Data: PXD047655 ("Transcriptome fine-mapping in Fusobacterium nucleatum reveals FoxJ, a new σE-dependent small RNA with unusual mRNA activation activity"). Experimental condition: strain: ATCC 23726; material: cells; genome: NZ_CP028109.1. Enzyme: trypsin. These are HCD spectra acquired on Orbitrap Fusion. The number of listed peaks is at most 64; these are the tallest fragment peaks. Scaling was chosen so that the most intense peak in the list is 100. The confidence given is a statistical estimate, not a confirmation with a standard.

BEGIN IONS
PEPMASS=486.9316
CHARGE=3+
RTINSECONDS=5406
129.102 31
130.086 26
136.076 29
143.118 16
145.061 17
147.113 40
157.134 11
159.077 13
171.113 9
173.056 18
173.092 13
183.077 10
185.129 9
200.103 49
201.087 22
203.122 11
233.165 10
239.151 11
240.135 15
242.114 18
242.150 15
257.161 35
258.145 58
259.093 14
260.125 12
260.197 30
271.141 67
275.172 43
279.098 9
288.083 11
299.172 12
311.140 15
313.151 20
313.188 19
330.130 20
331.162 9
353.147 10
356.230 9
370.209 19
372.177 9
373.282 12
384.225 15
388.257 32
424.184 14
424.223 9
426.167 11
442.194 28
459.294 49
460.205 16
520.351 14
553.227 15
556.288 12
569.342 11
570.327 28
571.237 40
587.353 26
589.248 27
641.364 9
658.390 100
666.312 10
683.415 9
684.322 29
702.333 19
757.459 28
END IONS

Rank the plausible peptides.
TGTAEELVAQAIQK
Reliability: 99%

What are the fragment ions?
147.113	y1
275.172	y2
388.257	y3
459.294	y4
587.353	y5
658.390	y6
757.459	y7
159.077	b2
260.125	b3
331.162	b4
460.205	b5
589.248	b6
702.333	b7
129.102	y1-H2O
130.086	y1-NH3
257.161	y2-H2O
258.145	y2-NH3
570.327	y5-NH3
641.364	y6-NH3
242.114	b3-H2O
313.151	b4-H2O
442.194	b5-H2O
571.237	b6-H2O
684.322	b7-H2O
143.118	int. VA-CO
157.134	int. AI-CO
171.113	int. VA
173.092	int. TA
183.077	int. AE-H2O
185.129	int. AI
200.103	int. AQ
201.087	int. AE
242.150	int. IQ
259.093	int. EE
271.141	int. AQA
299.172	int. VAQ
313.188	int. QAI
330.130	int. AEE
370.209	int. VAQA
372.177	int. EEL
384.225	int. AQAI

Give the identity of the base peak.
m/z 658.390 is assigned as y6, that is, the last 6 residues (AQAIQK), charge 1+.

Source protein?
Electron transfer flavoprotein subunit beta/FixA family protein (CJ209_05910, A0A2N6TJ94), residues 239 to 252; it is shared, with other genes numbering 2.

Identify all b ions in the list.
b2, b3, b4, b5, b6 and b7.

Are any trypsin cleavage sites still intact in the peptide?
It has none.